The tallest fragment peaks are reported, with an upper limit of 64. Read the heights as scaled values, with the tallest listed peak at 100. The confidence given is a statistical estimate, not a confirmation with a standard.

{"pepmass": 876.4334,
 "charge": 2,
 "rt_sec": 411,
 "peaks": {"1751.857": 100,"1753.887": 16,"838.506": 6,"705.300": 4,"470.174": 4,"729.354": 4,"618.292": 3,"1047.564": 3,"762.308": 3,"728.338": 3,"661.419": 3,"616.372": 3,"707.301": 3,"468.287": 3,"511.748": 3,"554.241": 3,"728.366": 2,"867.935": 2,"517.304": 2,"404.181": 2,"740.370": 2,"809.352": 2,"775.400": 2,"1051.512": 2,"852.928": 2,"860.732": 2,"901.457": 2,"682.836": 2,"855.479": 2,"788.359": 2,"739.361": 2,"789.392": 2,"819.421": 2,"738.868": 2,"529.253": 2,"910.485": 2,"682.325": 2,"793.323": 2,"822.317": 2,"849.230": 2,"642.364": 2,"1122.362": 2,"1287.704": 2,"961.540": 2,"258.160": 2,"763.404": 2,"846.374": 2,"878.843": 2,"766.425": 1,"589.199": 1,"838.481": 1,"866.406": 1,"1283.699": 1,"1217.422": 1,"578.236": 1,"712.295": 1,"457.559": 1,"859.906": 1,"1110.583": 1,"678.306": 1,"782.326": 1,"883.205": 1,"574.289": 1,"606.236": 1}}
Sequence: DSHEHVSGSSIVQLEK - highly likely, 90%
Formula: C73H118N22O28; Monoisotopic mass: 1750.8486 Da; Precursor error: +2.1 ppm; Share of listed intensity explained: 12%; Bonds covered: 8 of 15; Neutral mass: 1750.852 Da
Interpreted peaks:
y4+: 517.304
a5+: 578.236
b5+: 606.236
y5+: 616.372
b12++: 618.292
y12++: 642.364
b13++: 682.325
b6+: 705.300
b14++: 738.868
y14++: 775.400
parent-NH3++: 867.935
y10+: 1047.564
y12+: 1283.699

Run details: Digestion enzyme: trypsin.